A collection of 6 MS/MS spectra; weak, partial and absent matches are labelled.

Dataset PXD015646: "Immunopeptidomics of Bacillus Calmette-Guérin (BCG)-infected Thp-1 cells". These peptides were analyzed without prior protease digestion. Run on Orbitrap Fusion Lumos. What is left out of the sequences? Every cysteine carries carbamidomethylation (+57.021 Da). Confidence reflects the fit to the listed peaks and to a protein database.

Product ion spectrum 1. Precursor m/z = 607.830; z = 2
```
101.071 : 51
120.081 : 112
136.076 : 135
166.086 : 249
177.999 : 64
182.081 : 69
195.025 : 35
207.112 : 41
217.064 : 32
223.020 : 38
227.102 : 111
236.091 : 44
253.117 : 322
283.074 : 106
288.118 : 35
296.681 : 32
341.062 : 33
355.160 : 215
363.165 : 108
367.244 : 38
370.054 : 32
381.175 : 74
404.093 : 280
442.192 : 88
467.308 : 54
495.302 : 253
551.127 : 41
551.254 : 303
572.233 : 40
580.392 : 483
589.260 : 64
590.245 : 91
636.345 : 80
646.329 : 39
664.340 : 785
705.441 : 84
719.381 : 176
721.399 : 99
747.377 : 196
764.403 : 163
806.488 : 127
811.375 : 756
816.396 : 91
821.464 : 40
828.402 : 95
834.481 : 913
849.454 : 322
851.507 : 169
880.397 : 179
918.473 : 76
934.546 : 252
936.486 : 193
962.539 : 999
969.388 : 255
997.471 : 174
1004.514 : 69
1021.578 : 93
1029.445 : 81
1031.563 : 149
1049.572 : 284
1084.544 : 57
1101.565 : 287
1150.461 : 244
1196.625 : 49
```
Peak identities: 166.086 y1 +F; 253.117 y2 +S; 381.175 y3 +Q; 1004.514 y8; 1101.565 y9 +P; 367.244 b3 +IPR; 495.302 b4 +Q; 705.441 b6 +IP; 834.481 b7 +E; 962.539 b8 +Q; 1049.572 b9 +S; 363.165 y3-H2O; 589.260 y5-H2O; 590.245 y5-NH3; 1084.544 y9-NH3; 1031.563 b9-H2O; 467.308 a4; 806.488 a7; 934.546 a8; 1021.578 a9; 355.160 internal PEQ; 442.192 internal PEQS; 721.399 internal PRQIPE; 101.071 Q immonium; 120.081 F immonium
Call: IPRQIPEQSF - 0.99
Bonds covered: 8 of 9
From protein: Transmembrane 9 superfamily member 2 (TM9SF2, Q99805)

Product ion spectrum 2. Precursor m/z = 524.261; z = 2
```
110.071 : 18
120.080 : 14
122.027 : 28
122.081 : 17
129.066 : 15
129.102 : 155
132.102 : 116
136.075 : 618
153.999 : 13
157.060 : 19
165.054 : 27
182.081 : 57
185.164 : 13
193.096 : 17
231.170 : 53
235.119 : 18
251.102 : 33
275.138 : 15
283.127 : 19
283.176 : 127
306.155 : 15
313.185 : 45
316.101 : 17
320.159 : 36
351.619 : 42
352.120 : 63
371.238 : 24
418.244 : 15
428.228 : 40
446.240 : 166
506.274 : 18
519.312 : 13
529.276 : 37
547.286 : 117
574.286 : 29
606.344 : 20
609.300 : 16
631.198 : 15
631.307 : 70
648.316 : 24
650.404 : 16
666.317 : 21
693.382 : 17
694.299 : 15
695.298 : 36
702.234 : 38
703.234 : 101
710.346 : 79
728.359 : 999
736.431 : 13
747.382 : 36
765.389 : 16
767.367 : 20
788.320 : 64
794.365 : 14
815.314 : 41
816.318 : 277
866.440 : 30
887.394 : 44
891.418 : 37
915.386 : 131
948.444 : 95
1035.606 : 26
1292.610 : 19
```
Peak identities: 182.081 y1 +Y; 283.127 y2 +T; 574.286 y4 +KY; 631.307 y5 +G; 728.359 y6 +P; 891.418 y7 +Y; 948.444 y8 +G; 320.159 b3 +VGY; 765.389 b7; 866.440 b8 +T; 710.346 y6-H2O; 747.382 b7-H2O; 129.102 a2; 283.176 internal PGK; 446.240 internal YPGK; 547.286 internal PGKYT; 136.075 Y immonium
Call: VGYPGKYTY - 0.99
Bonds covered: 7 of 8
From protein: Anoctamin-5 (ANO5, Q75V66)

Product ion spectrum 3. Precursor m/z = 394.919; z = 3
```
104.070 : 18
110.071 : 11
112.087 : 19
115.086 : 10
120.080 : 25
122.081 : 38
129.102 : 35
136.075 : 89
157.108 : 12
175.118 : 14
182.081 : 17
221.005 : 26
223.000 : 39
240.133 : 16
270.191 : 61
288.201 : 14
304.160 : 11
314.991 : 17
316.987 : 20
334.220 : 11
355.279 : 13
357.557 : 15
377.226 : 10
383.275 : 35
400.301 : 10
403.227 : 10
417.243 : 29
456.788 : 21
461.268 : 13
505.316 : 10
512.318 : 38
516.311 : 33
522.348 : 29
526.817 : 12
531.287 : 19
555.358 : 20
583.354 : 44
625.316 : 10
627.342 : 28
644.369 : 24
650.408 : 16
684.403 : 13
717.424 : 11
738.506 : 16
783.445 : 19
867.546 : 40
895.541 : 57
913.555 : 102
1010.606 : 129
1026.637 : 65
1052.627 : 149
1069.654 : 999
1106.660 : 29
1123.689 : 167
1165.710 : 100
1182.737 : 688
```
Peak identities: nothing assigned
Call: no confident match

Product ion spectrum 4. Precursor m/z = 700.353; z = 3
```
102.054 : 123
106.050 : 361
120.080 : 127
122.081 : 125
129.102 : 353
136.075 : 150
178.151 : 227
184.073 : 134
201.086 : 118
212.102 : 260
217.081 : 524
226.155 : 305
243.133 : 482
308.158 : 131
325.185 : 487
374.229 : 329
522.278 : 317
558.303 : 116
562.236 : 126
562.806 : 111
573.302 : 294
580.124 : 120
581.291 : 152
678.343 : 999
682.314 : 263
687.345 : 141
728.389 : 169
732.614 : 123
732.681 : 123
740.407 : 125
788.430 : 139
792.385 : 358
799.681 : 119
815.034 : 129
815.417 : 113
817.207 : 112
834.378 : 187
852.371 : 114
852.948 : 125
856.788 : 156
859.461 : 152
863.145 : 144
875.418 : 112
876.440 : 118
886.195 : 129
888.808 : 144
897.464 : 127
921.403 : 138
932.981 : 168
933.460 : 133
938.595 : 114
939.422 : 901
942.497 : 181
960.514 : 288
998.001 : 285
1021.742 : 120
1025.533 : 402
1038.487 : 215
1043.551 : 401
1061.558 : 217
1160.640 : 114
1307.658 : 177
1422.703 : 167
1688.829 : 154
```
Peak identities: 106.050 y1 +S; 581.291 y5; 678.343 y6 +P; 792.385 y7 +N; 939.422 y8 +M[Oxidation]; 1038.487 y9 +V; 212.102 b2 +NP; 325.185 b3 +L; 859.461 b8; 960.514 b9 +T; 1061.558 b10 +T; 1307.658 b12 +VM[Oxidation]; 897.464 b16^2+; 932.981 b17^2+ +A; 217.081 y2-H2O; 875.418 y8-CH4SO; 921.403 y8-H2O; 308.158 b3-NH3; 740.407 b7-H2O; 942.497 b9-H2O; 1043.551 b10-H2O; 522.278 b10-H2O^2+; 815.417 b15-NH3^2+; 201.086 internal AE; 226.155 internal PK; 573.302 internal PKFAE; 102.054 E immonium; 120.080 F immonium
Call: NPLFKSATTTVM[Oxidation]NPKFAES - 0.99
Bonds covered: 12 of 18
From protein: Integrin beta-2 (ITGB2, P05107)

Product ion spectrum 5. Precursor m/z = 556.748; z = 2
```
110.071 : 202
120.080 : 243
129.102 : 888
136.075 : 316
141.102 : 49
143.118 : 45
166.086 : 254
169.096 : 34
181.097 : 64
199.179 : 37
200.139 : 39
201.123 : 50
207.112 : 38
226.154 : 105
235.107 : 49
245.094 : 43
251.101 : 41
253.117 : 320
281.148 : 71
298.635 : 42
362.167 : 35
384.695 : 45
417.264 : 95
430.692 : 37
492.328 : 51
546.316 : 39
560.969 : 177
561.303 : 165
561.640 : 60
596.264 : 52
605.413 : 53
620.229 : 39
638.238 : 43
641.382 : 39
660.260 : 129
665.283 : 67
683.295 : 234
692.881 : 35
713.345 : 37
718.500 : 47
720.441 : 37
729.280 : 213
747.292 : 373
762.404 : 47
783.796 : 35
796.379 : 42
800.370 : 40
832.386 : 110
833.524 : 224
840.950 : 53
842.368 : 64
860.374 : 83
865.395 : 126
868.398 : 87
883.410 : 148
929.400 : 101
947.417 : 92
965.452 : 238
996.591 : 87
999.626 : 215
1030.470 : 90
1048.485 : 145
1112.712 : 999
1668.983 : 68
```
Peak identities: 166.086 y1 +F; 253.117 y2 +S; 868.398 y7; 965.452 y8 +P; 245.094 b2 +M[Oxidation]P; 660.260 b5 +FMH; 747.292 b6 +S; 860.374 b7 +L; 430.692 b7^2+; 235.107 y2-H2O; 181.097 b2-CH4SO; 596.264 b5-CH4SO; 683.295 b6-CH4SO; 729.280 b6-H2O; 796.379 b7-CH4SO; 842.368 b7-H2O; 883.410 b8-CH4SO; 929.400 b8-H2O; 832.386 a7; 713.345 internal PFMHSL; 110.071 H immonium; 120.080 F immonium
Call: M[Oxidation]PFMHSLSF - 0.99
Bonds covered: 6 of 8
From protein: Histone-lysine N-methyltransferase ASH1L (ASH1L, Q9NR48)

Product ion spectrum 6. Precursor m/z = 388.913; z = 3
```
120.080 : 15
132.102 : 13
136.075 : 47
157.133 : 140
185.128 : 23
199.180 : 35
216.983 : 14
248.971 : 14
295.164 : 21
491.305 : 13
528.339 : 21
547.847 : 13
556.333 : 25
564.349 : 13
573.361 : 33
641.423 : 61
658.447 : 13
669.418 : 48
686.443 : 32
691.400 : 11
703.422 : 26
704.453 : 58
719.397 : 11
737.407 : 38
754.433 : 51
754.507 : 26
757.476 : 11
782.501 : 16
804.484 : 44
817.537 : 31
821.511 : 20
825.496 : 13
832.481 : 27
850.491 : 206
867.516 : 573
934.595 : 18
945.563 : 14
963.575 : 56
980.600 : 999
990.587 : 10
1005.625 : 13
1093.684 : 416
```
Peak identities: 132.102 y1 +L; 295.164 y2 +Y; 564.349 y4 +RI; 867.516 y6 +FR; 980.600 y7 +I; 1093.684 y8 +L; 185.128 b2 +AL; 757.476 b6; 703.422 y5-NH3; 850.491 y6-NH3; 963.575 y7-NH3; 157.133 a2; 573.361 internal IFRR; 120.080 F immonium; 136.075 Y immonium
Call: ALIFRRIYL - 0.99
Bonds covered: 7 of 8
From protein: Ubiquitin-conjugating enzyme E2 J1 (UBE2J1, Q9Y385)